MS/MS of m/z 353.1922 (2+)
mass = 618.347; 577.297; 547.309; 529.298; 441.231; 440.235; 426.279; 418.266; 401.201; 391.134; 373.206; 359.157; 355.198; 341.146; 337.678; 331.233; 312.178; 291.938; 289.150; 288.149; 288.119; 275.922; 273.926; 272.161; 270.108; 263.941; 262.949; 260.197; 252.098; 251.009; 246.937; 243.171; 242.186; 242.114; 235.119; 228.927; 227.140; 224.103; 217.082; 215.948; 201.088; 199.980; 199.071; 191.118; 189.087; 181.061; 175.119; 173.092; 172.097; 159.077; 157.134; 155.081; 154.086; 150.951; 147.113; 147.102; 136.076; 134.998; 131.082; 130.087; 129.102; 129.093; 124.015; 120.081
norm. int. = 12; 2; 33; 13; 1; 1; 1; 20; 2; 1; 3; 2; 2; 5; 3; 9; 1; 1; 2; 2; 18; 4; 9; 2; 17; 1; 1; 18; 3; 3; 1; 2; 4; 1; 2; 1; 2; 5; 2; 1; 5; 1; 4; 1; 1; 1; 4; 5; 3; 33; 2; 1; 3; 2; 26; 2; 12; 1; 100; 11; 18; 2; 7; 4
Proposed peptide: SAESALK
Reliability: high
Alternatives: n/a
Calculated monoisotopic mass: 704.3705 Da
Precursor error: -0.9 ppm
Explained intensity: 77%
Cleavages seen: 6 of 6
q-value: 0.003
Measured neutral mass: 704.370 Da
Assignments: y1-H2O = 129.102, y1-NH3 = 130.087, a2 = 131.082, y1 = 147.113, b2 = 159.077, internal-AE-CO = 173.092, internal-ES-CO = 189.087, internal-ES-H2O = 199.071, internal-AE = 201.088, internal-ES = 217.082, y2-H2O = 242.186, y2-NH3 = 243.171, y2 = 260.197, b3-H2O = 270.108, internal-SAL = 272.161, b3 = 288.119, y3 = 331.233, internal-AESA = 359.157, internal-ESAL = 401.201, y4 = 418.266, y5-H2O = 529.298, y5 = 547.309, y6 = 618.347

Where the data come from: Digested with trypsin.